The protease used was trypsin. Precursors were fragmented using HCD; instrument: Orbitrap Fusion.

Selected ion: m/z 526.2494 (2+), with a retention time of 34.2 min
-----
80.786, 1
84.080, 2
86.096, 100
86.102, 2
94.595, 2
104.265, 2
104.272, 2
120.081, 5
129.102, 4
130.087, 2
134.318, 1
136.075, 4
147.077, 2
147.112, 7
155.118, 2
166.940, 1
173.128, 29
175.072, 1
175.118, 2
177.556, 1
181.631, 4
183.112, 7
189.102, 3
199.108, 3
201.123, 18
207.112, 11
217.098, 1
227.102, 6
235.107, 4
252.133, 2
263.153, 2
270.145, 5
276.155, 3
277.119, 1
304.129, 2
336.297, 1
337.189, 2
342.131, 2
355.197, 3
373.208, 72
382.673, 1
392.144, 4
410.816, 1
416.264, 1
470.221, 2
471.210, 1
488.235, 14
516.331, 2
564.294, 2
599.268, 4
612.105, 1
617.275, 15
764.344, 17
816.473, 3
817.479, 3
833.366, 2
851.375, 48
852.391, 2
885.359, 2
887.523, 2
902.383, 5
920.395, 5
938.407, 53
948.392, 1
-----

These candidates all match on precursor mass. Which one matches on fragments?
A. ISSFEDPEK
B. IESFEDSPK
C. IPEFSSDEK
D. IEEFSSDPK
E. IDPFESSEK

Candidate A: ISSFEDPEK. b and y ions matched in the spectrum: 10 for A, 2 for B, 3 for C, 2 for D and 3 for E.

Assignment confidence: 99%
Fragment matches:
- imm(L/I), 86.096
- y3, 373.208
- y8, 938.407
- y7, 851.375
- a2, 173.128
- b2, 201.123
- y6, 764.344
- y5, 617.275
- y4, 488.235
- internal SF-CO, 207.112
- b2-H2O, 183.112
- y1, 147.112
- internal PE, 227.102
- imm(F), 120.081
- y8-H2O, 920.395
- b3-H2O, 270.145
- internal SF, 235.107
- y1-H2O, 129.102
- y5-H2O, 599.268
- internal FED, 392.144
- y3-H2O, 355.197
- internal PE-CO, 199.108
- y2, 276.155
- y4-H2O, 470.221
- y7-H2O, 833.366
- internal EDP, 342.131
- imm(K-NH3), 84.080
- internal SS-CO, 147.077
- y1-NH3, 130.087
- internal SF-H2O, 217.098
- internal SS, 175.072
- y6++, 382.673
- internal FE, 277.119
- y4-NH3, 471.210